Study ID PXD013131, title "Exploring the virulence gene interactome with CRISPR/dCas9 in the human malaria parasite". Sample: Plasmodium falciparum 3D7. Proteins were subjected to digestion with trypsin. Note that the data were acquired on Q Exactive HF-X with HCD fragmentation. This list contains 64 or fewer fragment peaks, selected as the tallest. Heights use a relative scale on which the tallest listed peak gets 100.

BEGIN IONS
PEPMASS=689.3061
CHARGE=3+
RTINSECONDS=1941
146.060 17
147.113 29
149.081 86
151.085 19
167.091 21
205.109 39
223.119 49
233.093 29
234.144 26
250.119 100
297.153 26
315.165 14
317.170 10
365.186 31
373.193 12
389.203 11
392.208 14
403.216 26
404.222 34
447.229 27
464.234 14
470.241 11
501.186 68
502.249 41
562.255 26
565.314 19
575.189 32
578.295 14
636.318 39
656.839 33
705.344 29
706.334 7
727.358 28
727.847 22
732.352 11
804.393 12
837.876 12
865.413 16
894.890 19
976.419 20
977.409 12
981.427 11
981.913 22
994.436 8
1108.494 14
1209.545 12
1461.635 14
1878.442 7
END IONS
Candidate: NYNNVDHTNESYLHMSK
P(correct): 99%
Modified residues: none | Calculated mass: 2064.8960 Da | Precursor mass error: +0.3 ppm | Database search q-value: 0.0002 | Taxon: Plasmodium falciparum | Order taken from the database: N4-V5, D6-H7, N9-E10, S11-L13
Fragment assignments: 250.119 = a2, 502.249 = y4, 365.186 = y3, 147.113 = y1, 234.144 = y2, 976.419 = y16^2, 894.890 = y15^2, 865.413 = y7, 1108.494 = y9, 1461.635 = y12, 837.876 = y14^2, 1209.545 = y10